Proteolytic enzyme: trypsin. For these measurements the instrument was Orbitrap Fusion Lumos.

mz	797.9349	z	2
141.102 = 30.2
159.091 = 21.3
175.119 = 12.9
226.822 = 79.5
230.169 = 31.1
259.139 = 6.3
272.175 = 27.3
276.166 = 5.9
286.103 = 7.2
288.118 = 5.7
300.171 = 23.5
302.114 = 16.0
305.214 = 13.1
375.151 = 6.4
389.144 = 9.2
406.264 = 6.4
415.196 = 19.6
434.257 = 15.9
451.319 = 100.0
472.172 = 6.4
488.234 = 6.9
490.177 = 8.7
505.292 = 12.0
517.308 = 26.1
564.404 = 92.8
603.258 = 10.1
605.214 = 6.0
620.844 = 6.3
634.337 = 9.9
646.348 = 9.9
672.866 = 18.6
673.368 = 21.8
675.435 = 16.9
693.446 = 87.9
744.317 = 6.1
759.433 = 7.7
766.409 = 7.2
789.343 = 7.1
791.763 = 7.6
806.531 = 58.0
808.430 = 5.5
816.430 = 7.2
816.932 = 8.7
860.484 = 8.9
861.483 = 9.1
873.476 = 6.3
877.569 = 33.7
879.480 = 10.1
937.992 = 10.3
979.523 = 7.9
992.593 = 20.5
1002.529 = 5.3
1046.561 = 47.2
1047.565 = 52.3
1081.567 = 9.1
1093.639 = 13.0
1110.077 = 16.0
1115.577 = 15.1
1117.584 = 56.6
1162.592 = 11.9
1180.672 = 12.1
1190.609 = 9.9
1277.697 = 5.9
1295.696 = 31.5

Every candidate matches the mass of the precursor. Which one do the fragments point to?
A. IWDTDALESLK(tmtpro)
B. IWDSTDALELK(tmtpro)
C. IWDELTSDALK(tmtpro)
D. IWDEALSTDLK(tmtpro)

B, IWDSTDALELK(tmtpro).

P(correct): 99%
Fragment matches: imm. W = 159.091 | a2 = 272.175 | internal-TDA = 288.118 | b2 = 300.171 | internal-WD = 302.114 | cleaved tag = 305.214 | internal-STDA = 375.151 | internal-WDS = 389.144 | b3 = 415.196 | y1 = 451.319 | y2 = 564.404 | y3-H2O = 675.435 | y3 = 693.446 | b7 = 789.343 | y4 = 806.531 | y5 = 877.569 | y6 = 992.593 | y7 = 1093.639 | y8 = 1180.672 | y9-H2O = 1277.697 | y9 = 1295.696